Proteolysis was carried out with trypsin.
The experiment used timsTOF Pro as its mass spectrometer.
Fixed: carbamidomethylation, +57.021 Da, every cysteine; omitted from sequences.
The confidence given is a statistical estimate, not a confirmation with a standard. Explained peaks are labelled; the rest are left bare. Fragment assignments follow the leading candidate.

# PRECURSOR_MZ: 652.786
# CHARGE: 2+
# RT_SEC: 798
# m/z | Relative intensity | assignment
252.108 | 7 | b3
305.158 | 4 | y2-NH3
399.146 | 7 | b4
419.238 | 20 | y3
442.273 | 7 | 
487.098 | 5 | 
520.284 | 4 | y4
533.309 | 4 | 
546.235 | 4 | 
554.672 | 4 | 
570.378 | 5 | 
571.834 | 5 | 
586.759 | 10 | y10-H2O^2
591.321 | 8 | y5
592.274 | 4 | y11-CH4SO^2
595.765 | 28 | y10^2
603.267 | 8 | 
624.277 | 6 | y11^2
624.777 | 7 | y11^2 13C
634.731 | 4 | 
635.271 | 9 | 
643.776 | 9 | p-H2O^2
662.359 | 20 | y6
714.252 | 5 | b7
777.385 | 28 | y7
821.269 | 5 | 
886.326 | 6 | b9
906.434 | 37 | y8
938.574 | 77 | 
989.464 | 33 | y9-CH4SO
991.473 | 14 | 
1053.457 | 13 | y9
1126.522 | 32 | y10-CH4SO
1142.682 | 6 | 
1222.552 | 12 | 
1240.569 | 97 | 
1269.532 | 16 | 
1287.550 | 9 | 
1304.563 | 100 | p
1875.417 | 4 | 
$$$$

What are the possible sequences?
GGHM[+15.9949]EDAATPFR
Estimated confidence: 99%

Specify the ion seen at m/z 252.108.
Identity of m/z 252.108: b3 - the first 3 residues (GGH), charge 1+.

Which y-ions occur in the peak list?
y3, y4, y5, y6, y7, y8, y9, y10 and y11.

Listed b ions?
b3, b4, b7 and b9.

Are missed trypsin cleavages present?
No, none.